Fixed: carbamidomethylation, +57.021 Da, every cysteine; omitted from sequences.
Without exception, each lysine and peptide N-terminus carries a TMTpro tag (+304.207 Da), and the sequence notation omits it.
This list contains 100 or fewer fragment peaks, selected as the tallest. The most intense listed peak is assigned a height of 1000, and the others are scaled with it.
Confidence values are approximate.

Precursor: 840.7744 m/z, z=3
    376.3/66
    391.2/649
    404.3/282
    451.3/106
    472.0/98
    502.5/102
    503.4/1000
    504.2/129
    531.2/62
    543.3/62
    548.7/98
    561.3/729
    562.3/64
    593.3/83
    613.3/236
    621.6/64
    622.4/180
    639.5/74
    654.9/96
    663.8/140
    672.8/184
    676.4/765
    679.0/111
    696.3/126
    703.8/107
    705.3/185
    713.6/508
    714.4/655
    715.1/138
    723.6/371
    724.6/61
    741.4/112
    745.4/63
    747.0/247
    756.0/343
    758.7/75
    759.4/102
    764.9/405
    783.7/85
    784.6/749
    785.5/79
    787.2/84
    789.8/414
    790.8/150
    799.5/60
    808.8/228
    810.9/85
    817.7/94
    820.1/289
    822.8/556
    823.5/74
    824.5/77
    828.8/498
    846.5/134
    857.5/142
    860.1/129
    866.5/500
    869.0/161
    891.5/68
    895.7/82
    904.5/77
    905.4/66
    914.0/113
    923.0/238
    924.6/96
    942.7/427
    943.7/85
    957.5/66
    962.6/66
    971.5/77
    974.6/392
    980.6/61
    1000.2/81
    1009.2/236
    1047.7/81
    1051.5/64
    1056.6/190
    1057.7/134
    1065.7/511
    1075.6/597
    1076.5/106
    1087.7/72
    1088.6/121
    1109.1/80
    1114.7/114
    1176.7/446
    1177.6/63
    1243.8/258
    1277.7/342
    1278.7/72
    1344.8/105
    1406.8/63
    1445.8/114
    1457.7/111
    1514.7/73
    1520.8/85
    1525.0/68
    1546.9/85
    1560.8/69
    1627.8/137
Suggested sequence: VVPLAGTDGETTTQGLDGLSER - 0.99
Formula: C100[13C]7H179N27[15N]2O40
Error: -1.0 ppm
Share of listed intensity explained: 68%
Source protein: Fructose-bisphosphate aldolase C (ALDOC, P09972)
Location: 113-134
Organism: Homo sapiens
Order not fixed by the main ion series: P3-L4, G6-T7, D8-G9, E21-R22
Peak labels: 376.3 a1, 391.2 y3, 404.3 b1, 503.4 b2, 504.2 b2 iso1, 543.3 y5-18, 561.3 y5, 562.3 y5 iso1, 639.5 y12^2+, 676.4 y6, 703.8 y13^2+, 713.6 b4, 714.4 b12-18^2+, 723.6 b12^2+, 764.9 b13-18^2+, 784.6 b5, 785.5 b5 iso1, 789.8 y15^2+, 823.5 b6-18, 846.5 y8, 857.5 b15-18^2+, 860.1 y17-18^2+, 866.5 b15^2+, 869.0 y17^2+, 895.7 y18-18^2+, 904.5 y18^2+, 914.0 b16-18^2+, 923.0 b16^2+, 924.6 b7-18, 942.7 b7, 943.7 b7 iso1, 957.5 y9-17, 971.5 b17-18^2+, 974.6 y9, 980.6 b17^2+, 1000.2 b18-18^2+, 1009.2 b18^2+, 1056.6 b19-18^2+, 1065.7 b19^2+, 1075.6 y10, 1076.5 y10 iso1, 1109.1 b20^2+, 1114.7 b9, 1176.7 y11, 1177.6 y11 iso1, 1243.8 b10, 1277.7 y12, 1278.7 y12 iso1, 1344.8 b11, 1406.8 y13, 1445.8 b12, 1546.9 b13, 1560.8 y15-18

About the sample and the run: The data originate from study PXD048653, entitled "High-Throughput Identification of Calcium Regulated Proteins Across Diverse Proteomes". Origin (species): Homo sapiens. Digest: trypsin. MS instrument: Orbitrap Eclipse | fragmentation: CID. MS2 resolution: low (0.5 m/z tolerance).